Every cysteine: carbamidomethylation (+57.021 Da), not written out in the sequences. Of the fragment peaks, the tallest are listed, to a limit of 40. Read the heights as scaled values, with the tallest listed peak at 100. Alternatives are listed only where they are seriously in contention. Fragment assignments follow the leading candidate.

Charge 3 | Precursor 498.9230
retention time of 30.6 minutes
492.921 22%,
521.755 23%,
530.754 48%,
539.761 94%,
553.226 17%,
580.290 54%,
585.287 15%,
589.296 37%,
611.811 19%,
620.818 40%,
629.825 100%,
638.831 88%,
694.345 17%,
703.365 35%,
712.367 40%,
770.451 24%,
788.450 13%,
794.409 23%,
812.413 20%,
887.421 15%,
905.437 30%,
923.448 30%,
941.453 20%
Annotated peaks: 812.413 -> y7+ | 941.453 -> y8+ | 539.761 -> y9++ | 589.296 -> y10++ | 638.831 -> y11++ | 712.367 -> y12++ | 553.226 -> y5-H2O+ | 794.409 -> y7-H2O+ | 923.448 -> y8-H2O+ | 530.754 -> y9-H2O++ | 580.290 -> y10-H2O++ | 629.825 -> y11-H2O++ | 703.365 -> y12-H2O++ | 492.921 -> precursor-H2O+++
Shortlist: {"AFVVHELKDDLGK plus an aluminium ion in place of three protons (+23.958 Da), site not determined": "90%"}

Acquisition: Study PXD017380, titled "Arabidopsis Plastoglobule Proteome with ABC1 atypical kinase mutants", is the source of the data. Sample from Arabidopsis thaliana. The sample was digested using trypsin. Acquisition was done on Q Exactive.